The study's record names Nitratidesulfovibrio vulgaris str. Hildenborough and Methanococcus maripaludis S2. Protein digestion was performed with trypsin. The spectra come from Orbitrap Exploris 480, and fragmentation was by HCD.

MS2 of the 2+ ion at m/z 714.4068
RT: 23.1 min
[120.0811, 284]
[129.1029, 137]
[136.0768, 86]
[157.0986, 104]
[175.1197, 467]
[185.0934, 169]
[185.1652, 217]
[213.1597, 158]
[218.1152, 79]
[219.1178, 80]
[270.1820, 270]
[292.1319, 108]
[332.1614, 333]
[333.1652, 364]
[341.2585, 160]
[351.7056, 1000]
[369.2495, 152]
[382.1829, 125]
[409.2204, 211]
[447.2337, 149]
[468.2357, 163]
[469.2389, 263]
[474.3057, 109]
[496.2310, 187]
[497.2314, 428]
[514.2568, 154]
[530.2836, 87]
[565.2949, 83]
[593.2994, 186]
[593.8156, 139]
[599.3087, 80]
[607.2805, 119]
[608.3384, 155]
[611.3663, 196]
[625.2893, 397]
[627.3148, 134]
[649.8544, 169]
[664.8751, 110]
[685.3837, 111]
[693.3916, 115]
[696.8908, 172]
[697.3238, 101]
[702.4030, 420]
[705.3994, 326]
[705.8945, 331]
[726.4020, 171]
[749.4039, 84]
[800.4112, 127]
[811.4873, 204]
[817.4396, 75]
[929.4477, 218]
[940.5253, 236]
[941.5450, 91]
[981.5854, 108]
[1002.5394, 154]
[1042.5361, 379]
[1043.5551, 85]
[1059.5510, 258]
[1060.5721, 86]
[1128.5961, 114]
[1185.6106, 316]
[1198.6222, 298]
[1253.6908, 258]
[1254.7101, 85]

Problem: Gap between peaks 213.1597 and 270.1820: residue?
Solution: The match is glycine (G): gap 57.0223, residue mass 57.0215.

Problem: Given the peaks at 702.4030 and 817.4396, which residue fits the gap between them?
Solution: The interval measures 115.0366 and matches aspartate (D), residue mass 115.0269.

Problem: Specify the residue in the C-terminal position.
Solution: R = arginine.

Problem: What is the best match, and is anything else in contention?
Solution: VLGVLEDVRGSQR
Estimated probability: 99%
Lower-ranked matches: -

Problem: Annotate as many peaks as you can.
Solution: 129.1029: int. GV-CO, 157.0986: int. GV, 175.1197: y1, 185.1652: a2, 213.1597: b2, 270.1820: b3, 341.2585: a4, 351.7056: y6^2+, 369.2495: b4, 409.2204: y7^2+, 447.2337: y4, 530.2836: y9^2+, 599.3087: y11-H2O^2+, 611.3663: b6, 664.8751: y12^2+, 685.3837: y6-NH3, 702.4030: y6, 705.3994: p-H2O^2+, 705.8945: p-NH3^2+, 726.4020: b7, 800.4112: y7-NH3, 817.4396: y7, 929.4477: y8-NH3, 981.5854: b9, 1042.5361: y9-NH3, 1059.5510: y9, 1198.6222: y11-NH3, 1253.6908: b12
Likely also present: GALGGMESIHTVVR/2 at m/z 713.88, with 474.3057: y4, 811.4873: y7, 940.5253: y8, 1185.6106: y11